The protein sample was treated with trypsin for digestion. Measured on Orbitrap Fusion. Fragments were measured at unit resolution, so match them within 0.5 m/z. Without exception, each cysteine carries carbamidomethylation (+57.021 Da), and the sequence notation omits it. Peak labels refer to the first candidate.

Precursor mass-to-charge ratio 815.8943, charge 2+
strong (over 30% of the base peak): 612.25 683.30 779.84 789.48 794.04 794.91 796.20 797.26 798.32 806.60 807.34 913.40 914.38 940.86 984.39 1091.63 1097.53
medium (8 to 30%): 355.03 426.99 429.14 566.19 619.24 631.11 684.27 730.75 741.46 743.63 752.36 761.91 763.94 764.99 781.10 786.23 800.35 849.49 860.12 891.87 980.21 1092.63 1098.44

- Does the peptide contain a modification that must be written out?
  No modification to report.

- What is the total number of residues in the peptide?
  15 residues.

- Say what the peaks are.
  y5 (612.25) | y6 +A (683.30) | y8 +TE (913.40) | y9 +A (984.39) | y10 +I (1097.53) | y11++ +Y (631.11) | a6 (619.24) | precursor-H2O++ (806.60) | y6 isotope (684.27) | y8 isotope (914.38) | y10 isotope (1098.44)

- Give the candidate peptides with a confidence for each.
  LADAYIATEAANHDR
Reliability: 0.99

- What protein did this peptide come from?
  Nucleoside phosphorylase domain-containing protein (KP509_21G031000, A0A8T2S8M7), residues 45 to 59.